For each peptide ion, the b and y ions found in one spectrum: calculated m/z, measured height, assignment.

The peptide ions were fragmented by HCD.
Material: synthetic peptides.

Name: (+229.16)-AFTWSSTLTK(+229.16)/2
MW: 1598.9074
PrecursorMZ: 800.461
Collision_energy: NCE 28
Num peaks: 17
301.2073 100 b1
376.2757 99 y1
448.2757 82 b2
477.3234 64 y2
549.3234 74 b3
590.4075 38 y3
691.4551 22 y4
735.4027 47 b4
822.4348 43 b5
865.5192 71 y6
909.4668 25 b6
1010.5145 17 b7
1051.5985 55 y7
1123.5985 24 b8
1152.6462 41 y8
1224.6462 26 b9
1299.7146 36 y9

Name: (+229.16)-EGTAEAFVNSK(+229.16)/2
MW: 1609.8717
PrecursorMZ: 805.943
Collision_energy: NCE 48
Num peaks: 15
359.2128 56 b1
376.2757 29 y1
416.2343 37 b2
463.3078 30 y2
517.2819 61 b3
577.3507 24 y3
588.3190 49 b4
676.4191 9 y4
717.3616 100 b5
788.3987 53 b6
823.4875 5 y5
894.5247 3 y6
935.4672 16 b7
1034.5356 3 b8
1148.5785 3 b9

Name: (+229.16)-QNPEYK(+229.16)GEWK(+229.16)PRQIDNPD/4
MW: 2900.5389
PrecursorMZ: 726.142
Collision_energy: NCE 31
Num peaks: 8
231.0975 100 y2
358.2288 14 b1
472.2717 14 b2
650.0347 29 b10+++
702.8798 29 b8++
735.4003 14 y14+++
853.1425 43 b15+++
891.1569 71 b16+++

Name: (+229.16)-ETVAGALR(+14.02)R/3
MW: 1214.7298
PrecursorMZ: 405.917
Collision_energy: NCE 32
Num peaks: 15
175.1190 85 y1
293.6928 13 y5++
329.2114 9 y6++
359.2128 21 b1
378.7456 5 y7++
429.2694 45 y8++
460.2605 100 b2
521.3163 33 b8++
559.3289 77 b3
586.3784 8 y5
630.3660 14 b4
657.4155 15 y6
687.3875 27 b5
758.4246 18 b6
871.5087 9 b7

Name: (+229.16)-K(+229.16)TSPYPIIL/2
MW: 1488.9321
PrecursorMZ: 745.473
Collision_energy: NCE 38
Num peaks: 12
245.1860 7 y2
436.7839 2 b4++
455.3228 3 y4
518.3156 100 b5++
566.8420 27 b6++
587.4281 4 b1
623.3840 41 b7++
679.9260 4 b8++
688.4758 2 b2
775.5078 5 b3
1035.6239 13 b5
1245.7607 3 b7

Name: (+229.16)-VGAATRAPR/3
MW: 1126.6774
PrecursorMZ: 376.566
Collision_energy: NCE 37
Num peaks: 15
172.1080 6 y3++
175.1190 99 y1
272.1717 34 y2
329.2386 20 b1
343.2088 43 y3
386.2601 89 b2
393.2452 27 b6++
400.2303 29 y8++
428.7637 8 b7++
457.2972 100 b3
528.3343 40 b4
629.3820 13 b5
671.3947 7 y6
742.4318 6 y7
799.4533 13 y8

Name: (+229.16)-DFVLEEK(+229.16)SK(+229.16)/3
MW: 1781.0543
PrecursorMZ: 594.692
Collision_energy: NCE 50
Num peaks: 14
345.1971 100 b1
376.2757 16 y1
410.7865 2 y3++
463.3078 23 y2
492.2656 70 b2
591.3340 44 b3
596.3711 1 y6++
704.4180 19 b4
820.5657 1 y3
833.4606 15 b5
949.6083 1 y4
962.5032 6 b6
1078.6509 2 y5
1191.7349 1 y6

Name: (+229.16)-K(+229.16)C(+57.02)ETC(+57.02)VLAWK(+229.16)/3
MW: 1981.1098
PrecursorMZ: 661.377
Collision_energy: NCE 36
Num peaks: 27
281.6812 2 y2++
294.2177 5 b1++
374.2330 3 b2++
376.2757 44 y1
438.7543 21 b3++
489.2781 16 b4++
562.3550 60 y2
569.2935 100 b5++
587.4281 4 b1
618.3364 8 y8++
618.8277 70 b6++
633.3922 70 y3
675.3697 58 b7++
710.8882 38 b8++
746.4763 47 y4
803.9279 4 b9++
845.5446 11 y5
876.5013 6 b3
977.5490 5 b4
1005.5753 8 y6
1106.6229 6 y7
1137.5797 8 b5
1235.6655 3 y8
1236.6481 9 b6
1349.7322 8 b7
1395.6962 4 y9
1420.7693 7 b8